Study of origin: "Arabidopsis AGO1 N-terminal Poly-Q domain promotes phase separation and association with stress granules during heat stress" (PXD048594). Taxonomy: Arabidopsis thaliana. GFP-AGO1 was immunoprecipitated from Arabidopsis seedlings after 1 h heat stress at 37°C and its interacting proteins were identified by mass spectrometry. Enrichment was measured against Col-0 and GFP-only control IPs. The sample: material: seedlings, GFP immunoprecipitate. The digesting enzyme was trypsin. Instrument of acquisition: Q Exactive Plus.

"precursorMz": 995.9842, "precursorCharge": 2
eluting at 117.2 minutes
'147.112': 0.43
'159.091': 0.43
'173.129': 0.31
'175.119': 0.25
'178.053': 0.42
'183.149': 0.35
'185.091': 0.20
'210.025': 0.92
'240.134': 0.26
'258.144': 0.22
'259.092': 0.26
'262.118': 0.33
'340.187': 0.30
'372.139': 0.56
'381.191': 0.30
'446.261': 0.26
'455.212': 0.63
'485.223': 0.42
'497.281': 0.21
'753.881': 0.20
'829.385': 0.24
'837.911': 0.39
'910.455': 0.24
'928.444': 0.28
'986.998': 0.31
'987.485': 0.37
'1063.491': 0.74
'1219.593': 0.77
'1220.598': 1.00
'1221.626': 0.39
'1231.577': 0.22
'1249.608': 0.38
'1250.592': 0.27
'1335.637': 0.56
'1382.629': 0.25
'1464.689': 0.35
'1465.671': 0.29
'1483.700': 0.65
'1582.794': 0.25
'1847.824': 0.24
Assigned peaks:
147.11	y1
1063.49	y9
1249.61	y11
753.88	y13²⁺
372.14	b3
485.22	b4
829.39	b7
928.44	b8
258.14	y2-H2O
1231.58	y11-H2O
910.46	b8-H2O
987.49	parent-NH3²⁺
Top hit: (ac)-AEEIEKSVPTEESLMEK
P(correct): 90%
Formula: C84H139N19O34S
Precursor mass error: +4.3 ppm
Share of listed intensity explained: 28%
Bonds covered: 6 of 16
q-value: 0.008
Precursor neutral mass: 1989.954 Da
Residues whose order the peaks leave open: A1-E3, E5-K6, P9-E16